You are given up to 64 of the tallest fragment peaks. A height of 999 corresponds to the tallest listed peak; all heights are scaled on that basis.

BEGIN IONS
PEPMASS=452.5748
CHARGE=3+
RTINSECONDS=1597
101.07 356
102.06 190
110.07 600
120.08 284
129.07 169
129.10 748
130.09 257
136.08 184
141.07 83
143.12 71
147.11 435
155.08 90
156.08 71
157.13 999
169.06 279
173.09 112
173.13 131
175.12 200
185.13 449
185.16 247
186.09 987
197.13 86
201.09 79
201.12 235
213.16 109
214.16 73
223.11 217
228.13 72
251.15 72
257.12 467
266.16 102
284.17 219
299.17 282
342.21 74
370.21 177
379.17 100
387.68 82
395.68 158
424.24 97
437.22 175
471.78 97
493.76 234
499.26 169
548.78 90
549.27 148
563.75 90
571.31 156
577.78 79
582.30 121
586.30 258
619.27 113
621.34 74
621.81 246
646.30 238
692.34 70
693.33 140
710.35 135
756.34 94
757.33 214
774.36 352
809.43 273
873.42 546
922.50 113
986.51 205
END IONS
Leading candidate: LAGQIVQM[Oxidation]SQHK (secure)
Formula: C57H98N18O18S
Calculated monoisotopic mass: 1354.7027 Da
Error: -0.1 ppm
Matched intensity: 76%
Backbone bonds with an ion: 9 of 11
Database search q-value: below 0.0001
Measured neutral mass: 1354.703 Da
Order taken from the database: G3-Q4, S9-Q10
Annotation:
101.07,immonium Q
110.07,immonium H
129.07,internal-AG
129.10,y1-H2O
130.09,y1-NH3
147.11,y1
157.13,a2
185.13,b2
185.16,internal-IV-CO
186.09,internal-GQ
213.16,internal-IV
214.16,a3
228.13,internal-VQ
257.12,internal-AGQ
266.16,y2-H2O
284.17,y2
299.17,internal-GQI
342.21,a4
370.21,b4
379.17,y6-NH3++
387.68,y6++
437.22,y7++
493.76,y8++
499.26,y4
548.78,y9-H2O++
549.27,y9-NH3++
577.78,y10-NH3++
582.30,y5-CH4SO
586.30,y10++
621.81,y11++
646.30,y5
710.35,y6-CH4SO
756.34,y6-H2O
757.33,y6-NH3
774.36,y6
809.43,y7-CH4SO
873.42,y7
922.50,y8-CH4SO
986.51,y8

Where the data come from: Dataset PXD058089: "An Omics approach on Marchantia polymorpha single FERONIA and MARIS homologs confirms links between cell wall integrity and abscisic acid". Organism of origin: Marchantia polymorpha. Recorded for this sample: run type: fraction series; material: thallus with rhizoids; pooled conditions: Tak-1, Tak-2, Mpfer-1, Mpmri-1; extract: strong cation exchange fractionation; fraction: SCX fraction 8. enzyme=trypsin. Instrument: Q Exactive Plus, HCD.